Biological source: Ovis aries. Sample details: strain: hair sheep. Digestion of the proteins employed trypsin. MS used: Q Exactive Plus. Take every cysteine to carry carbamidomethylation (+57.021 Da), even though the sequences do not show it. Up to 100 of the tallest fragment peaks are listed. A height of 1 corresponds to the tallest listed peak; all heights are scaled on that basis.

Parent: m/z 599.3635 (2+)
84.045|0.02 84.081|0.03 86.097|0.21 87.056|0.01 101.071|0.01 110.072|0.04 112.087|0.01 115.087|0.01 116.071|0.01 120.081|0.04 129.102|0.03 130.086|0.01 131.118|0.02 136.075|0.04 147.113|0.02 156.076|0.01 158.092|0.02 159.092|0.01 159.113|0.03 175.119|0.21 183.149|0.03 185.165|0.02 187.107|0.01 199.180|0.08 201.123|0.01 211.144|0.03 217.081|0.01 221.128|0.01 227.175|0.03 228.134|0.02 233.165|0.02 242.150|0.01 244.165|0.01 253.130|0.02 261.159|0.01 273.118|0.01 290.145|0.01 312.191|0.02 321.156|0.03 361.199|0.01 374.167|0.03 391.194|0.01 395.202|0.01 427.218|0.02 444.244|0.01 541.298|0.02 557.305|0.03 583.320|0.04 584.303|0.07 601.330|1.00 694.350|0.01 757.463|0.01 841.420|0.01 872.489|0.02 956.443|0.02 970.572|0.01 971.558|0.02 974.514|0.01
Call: LIVDAQLQGIK (confidence 65%)
Observed mass: 1196.712 Da
Assignments:
m/z 84.045: imm. Q-NH3
m/z 84.081: imm. K-NH3
m/z 86.097: imm. L/I
m/z 101.071: imm. Q
m/z 129.102: y1-H2O
m/z 130.086: y1-NH3
m/z 147.113: y1
m/z 199.180: a2
m/z 227.175: b2
m/z 757.463: y7
m/z 872.489: y8
m/z 971.558: y9